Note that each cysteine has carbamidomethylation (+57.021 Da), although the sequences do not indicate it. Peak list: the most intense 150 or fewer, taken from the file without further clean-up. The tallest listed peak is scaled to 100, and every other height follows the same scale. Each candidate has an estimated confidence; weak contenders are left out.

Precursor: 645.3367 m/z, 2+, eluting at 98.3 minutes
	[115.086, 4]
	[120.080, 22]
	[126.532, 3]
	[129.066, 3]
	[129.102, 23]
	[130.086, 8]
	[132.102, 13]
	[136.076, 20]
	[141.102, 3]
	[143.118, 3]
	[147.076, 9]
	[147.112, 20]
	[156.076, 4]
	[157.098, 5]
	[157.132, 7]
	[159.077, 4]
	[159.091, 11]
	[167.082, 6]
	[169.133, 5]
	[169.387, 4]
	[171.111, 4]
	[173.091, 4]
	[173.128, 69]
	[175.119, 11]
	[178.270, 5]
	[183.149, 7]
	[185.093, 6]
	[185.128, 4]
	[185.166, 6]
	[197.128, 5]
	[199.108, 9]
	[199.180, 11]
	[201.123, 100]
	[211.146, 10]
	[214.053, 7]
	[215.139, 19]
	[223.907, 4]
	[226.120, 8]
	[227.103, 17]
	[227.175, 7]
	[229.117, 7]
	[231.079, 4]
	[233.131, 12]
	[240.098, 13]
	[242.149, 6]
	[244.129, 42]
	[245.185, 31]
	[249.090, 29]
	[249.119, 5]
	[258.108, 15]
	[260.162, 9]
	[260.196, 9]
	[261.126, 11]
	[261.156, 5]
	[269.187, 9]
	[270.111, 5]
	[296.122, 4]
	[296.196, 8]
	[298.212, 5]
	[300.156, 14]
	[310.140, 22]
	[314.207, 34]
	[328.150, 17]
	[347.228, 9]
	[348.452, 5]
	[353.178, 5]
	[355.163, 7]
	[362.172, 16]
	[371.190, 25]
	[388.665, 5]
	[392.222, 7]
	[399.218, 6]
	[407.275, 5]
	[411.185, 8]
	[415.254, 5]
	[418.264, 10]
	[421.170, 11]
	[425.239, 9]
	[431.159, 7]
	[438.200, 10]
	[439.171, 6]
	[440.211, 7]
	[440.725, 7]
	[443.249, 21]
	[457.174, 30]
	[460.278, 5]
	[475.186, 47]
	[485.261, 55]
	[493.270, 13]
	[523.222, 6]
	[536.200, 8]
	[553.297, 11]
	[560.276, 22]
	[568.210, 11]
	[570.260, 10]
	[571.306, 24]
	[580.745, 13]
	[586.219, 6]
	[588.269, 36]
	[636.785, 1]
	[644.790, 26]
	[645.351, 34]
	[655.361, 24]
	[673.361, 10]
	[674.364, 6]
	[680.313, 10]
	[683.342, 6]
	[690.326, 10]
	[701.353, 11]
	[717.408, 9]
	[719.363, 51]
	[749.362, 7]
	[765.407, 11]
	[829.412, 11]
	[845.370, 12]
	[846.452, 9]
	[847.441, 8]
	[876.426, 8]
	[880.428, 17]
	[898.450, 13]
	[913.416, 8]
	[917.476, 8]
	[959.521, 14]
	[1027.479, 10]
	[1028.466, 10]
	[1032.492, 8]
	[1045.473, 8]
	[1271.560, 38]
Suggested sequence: SLLEQPETM(+15.99)LL
Reliability: secure
Competing matches: nothing close
Mods: oxidation on M9
Mass error: +0.3 ppm
Share of listed intensity explained: 39%
Bonds covered: 8 of 10
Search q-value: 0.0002
Protein: Acetyltransferase component of pyruvate dehydrogenase complex (g.26865, A0A1B6FFH6)
Location: 513-523
Neutral mass: 1288.659 Da
Stretches of unproven order: S1-L2, P6-E7
Fragment matches:
y1	132.102
a2	173.128
b2	201.123
y2-H2O	227.175
y2	245.185
b3-H2O	296.196
internal PET-H2O	310.140
b3	314.207
internal PET	328.150
internal LEQ-H2O	353.178
internal EQP	355.163
internal TM(+15.99)L	362.172
internal LEQ	371.190
y3	392.222
a4	415.254
b4-H2O	425.239
b4	443.249
internal PETM(+15.99)	475.186
y4	493.270
b5-H2O	553.297
b5	571.306
internal PETM(+15.99)L	588.269
y6-CH4SO	655.361
y6-H2O	701.353
y6	719.363
y7-H2O	829.412
b8	898.450
b9-H2O	1027.479
b9-NH3	1028.466

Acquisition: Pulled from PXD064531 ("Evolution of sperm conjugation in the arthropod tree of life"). Recorded for this sample: organism: Cuerna striata; material: spermatostyles (pooled from several males); extract: SDS-PAGE gel slice, in-gel tryptic digest; fraction: gel slice 3. Peptides were generated by digestion with trypsin. Instrument of acquisition: Orbitrap Fusion Lumos.